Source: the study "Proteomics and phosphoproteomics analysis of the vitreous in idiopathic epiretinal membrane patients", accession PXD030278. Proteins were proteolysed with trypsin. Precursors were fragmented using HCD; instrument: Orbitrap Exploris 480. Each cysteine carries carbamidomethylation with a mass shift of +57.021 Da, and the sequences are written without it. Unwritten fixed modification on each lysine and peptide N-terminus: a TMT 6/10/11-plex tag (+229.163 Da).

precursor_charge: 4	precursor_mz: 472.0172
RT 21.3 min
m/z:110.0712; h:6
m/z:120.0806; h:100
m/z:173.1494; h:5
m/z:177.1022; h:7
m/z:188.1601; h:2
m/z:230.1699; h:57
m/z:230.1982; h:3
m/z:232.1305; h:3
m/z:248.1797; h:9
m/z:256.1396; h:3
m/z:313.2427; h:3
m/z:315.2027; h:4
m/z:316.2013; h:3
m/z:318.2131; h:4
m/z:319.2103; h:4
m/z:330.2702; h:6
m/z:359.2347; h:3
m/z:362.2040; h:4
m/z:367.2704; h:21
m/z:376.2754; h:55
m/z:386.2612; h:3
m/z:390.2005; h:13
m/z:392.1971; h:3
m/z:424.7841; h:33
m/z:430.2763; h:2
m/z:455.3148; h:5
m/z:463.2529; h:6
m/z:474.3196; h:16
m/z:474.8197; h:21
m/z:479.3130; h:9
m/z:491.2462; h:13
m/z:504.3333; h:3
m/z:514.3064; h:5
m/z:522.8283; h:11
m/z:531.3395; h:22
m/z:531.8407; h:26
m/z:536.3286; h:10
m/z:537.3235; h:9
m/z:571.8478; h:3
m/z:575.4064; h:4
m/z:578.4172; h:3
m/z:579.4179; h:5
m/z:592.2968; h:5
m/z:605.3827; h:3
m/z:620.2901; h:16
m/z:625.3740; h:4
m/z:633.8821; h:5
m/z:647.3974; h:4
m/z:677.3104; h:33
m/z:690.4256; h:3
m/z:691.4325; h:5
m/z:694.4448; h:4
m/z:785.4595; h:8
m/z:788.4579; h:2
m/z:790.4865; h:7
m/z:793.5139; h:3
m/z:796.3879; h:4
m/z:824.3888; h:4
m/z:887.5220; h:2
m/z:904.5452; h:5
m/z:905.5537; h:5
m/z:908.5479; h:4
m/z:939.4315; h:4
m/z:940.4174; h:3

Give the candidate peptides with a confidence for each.
* CTEGFNVDKK | 99%

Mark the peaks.
imm. F (120.0806), whole tag (230.1699), a(1) (362.2040), y(2)²⁺ (367.2704), y(1) (376.2754), b(1) (390.2005), y(3)²⁺ (424.7841), a(2) (463.2529), y(4)²⁺ (474.3196), b(2) (491.2462), y(5)-NH3²⁺ (522.8283), y(5)²⁺ (531.3395), y(5)²⁺ isotope (531.8407), a(3) (592.2968), b(3) (620.2901), b(4) (677.3104)

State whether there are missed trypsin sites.
1, after K9.